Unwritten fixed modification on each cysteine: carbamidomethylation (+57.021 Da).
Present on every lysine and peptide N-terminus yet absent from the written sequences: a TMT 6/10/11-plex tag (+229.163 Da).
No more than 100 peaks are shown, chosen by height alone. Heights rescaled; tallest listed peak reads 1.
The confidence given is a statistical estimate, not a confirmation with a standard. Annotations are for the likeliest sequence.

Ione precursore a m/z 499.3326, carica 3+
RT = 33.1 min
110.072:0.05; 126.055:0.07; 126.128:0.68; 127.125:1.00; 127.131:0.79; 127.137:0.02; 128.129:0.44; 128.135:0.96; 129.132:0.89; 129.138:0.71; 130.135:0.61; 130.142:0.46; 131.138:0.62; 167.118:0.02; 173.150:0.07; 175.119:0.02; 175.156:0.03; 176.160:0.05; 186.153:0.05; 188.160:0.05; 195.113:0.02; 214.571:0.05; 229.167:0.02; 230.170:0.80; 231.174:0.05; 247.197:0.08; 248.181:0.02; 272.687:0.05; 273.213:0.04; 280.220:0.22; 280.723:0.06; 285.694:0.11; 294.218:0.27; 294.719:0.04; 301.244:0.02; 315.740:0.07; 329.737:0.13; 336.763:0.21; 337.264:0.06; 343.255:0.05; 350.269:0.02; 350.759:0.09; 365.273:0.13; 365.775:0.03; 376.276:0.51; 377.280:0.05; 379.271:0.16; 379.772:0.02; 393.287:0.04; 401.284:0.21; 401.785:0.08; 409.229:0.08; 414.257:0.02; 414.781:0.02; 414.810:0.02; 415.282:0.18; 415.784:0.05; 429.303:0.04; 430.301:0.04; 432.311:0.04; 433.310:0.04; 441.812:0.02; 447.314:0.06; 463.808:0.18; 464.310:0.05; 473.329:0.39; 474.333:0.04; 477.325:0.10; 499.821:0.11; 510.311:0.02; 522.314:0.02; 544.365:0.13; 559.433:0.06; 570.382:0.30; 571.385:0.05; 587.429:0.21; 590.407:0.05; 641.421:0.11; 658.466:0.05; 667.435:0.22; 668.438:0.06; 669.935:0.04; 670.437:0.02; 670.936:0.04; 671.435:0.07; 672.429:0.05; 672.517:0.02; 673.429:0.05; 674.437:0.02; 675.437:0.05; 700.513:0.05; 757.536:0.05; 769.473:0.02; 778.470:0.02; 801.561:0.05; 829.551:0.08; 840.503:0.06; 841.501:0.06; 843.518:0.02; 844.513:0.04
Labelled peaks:
127.13  tag reporter
128.14  tag reporter
129.13  tag reporter
230.17  cleaved tag
127.13  tag reporter
129.14  tag reporter
126.13  tag reporter
131.14  tag reporter
130.14  tag reporter
376.28  y1
130.14  tag reporter
128.13  tag reporter
473.33  y2
570.38  y3
294.22  b1(2+)
667.44  y4
587.43  b1
415.28  b3(2+)
463.81  b4(2+)
285.69  y3(2+)
350.76  b2(2+)
829.55  b3
668.44  y4+i
559.43  a1
801.56  a3
571.39  y3+i
231.17  cleaved tag+i
415.78  b3(2+)+i
377.28  y1+i
464.31  b4(2+)+i
700.51  b2
474.33  y2+i
294.72  b1(2+)+i
672.52  a2
778.47  y5-18
127.14  tag reporter
Match: KIEPPPK
Confidence: very strong, 98%
PTMs: only the fixed ones; Chemical formula: C62[13C]12H125N12[15N]3O16; Calculated mass: 1494.9742 Da; Mass error: +1.2 ppm; Explained intensity: 75%; Observed mass: 1494.976 Da; Order not shown by the fragments: none

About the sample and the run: The sample material stems from Mus musculus. Gastrocnemius or tibialis anterior lysed in SDC, trypsin digested, TMT 10-plex labeled, high-pH fractionated into 12 fractions; nanoLC (EASY-nLC 1000, C18, 90 min gradient) on Q Exactive HF, HCD. Recorded for this sample: material: skeletal muscle. The enzyme used for digestion was trypsin. Acquisition instrument: Q Exactive HF.